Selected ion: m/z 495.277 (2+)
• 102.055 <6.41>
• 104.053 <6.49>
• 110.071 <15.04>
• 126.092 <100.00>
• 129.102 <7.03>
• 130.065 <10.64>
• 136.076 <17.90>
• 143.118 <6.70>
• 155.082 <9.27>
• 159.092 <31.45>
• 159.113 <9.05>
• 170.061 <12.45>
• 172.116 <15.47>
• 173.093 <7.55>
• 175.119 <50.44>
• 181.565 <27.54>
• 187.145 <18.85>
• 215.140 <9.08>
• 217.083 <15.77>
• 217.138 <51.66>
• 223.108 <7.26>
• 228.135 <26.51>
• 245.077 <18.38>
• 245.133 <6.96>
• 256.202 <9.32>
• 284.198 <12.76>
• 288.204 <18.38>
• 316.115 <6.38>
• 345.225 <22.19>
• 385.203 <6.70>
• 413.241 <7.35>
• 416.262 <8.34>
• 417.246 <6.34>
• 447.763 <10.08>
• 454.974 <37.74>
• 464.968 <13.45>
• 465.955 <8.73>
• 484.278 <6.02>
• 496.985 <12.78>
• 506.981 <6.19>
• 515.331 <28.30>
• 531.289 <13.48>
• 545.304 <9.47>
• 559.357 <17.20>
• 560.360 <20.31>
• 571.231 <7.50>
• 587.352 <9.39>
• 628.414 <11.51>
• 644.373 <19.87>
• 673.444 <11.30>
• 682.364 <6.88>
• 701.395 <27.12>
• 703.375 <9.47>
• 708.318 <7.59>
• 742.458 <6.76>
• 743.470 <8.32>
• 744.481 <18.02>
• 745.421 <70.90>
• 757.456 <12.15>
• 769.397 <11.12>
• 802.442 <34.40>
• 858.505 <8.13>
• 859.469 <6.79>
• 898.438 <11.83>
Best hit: MITGK[Acetyl]ELR
Reliability: 99%
Molecular formula: C42H76N12O13S
Theoretical neutral mass: 988.5376 Da
Matched intensity: 35%
Protein match: Vacuolar zinc transporter ZRC1 (ZRC1, P20107)
Taxon: Saccharomyces cerevisiae
Observed mass: 988.539 Da
Ions assigned:
• 102.055 <6.41> "imm E"
• 104.053 <6.49> "imm M"
• 110.071 <15.04> "unassigned"
• 126.092 <100.00> "imm K(ac)-NH3"
• 129.102 <7.03> "unassigned"
• 130.065 <10.64> "unassigned"
• 136.076 <17.90> "unassigned"
• 143.118 <6.70> "imm K(ac)"
• 155.082 <9.27> "unassigned"
• 159.092 <31.45> "unassigned"
• 159.113 <9.05> "unassigned"
• 170.061 <12.45> "unassigned"
• 172.116 <15.47> "unassigned"
• 173.093 <7.55> "unassigned"
• 175.119 <50.44> "y1"
• 181.565 <27.54> "unassigned"
• 187.145 <18.85> "unassigned"
• 215.140 <9.08> "unassigned"
• 217.083 <15.77> "unassigned"
• 217.138 <51.66> "a2"
• 223.108 <7.26> "unassigned"
• 228.135 <26.51> "unassigned"
• 245.077 <18.38> "unassigned"
• 245.133 <6.96> "b2"
• 256.202 <9.32> "unassigned"
• 284.198 <12.76> "unassigned"
• 288.204 <18.38> "y2"
• 316.115 <6.38> "unassigned"
• 345.225 <22.19> "unassigned"
• 385.203 <6.70> "unassigned"
• 413.241 <7.35> "internal K[Acetyl]EL"
• 416.262 <8.34> "unassigned"
• 417.246 <6.34> "y3"
• 447.763 <10.08> "unassigned"
• 454.974 <37.74> "unassigned"
• 464.968 <13.45> "unassigned"
• 465.955 <8.73> "unassigned"
• 484.278 <6.02> "unassigned"
• 496.985 <12.78> "unassigned"
• 506.981 <6.19> "unassigned"
• 515.331 <28.30> "unassigned"
• 531.289 <13.48> "unassigned"
• 545.304 <9.47> "unassigned"
• 559.357 <17.20> "unassigned"
• 560.360 <20.31> "unassigned"
• 571.231 <7.50> "unassigned"
• 587.352 <9.39> "y4"
• 628.414 <11.51> "unassigned"
• 644.373 <19.87> "y5"
• 673.444 <11.30> "unassigned"
• 682.364 <6.88> "unassigned"
• 701.395 <27.12> "unassigned"
• 703.375 <9.47> "unassigned"
• 708.318 <7.59> "unassigned"
• 742.458 <6.76> "unassigned"
• 743.470 <8.32> "unassigned"
• 744.481 <18.02> "unassigned"
• 745.421 <70.90> "y6"
• 757.456 <12.15> "unassigned"
• 769.397 <11.12> "unassigned"
• 802.442 <34.40> "unassigned"
• 858.505 <8.13> "y7"
• 859.469 <6.79> "unassigned"
• 898.438 <11.83> "unassigned"

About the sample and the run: Sampled organism(s): Saccharomyces cerevisiae. Conditions of this sample: material: cells; medium: medium lacking leucine and uracil. The digesting enzyme was trypsin. MS/MS on Orbitrap Eclipse, fragmentation by HCD.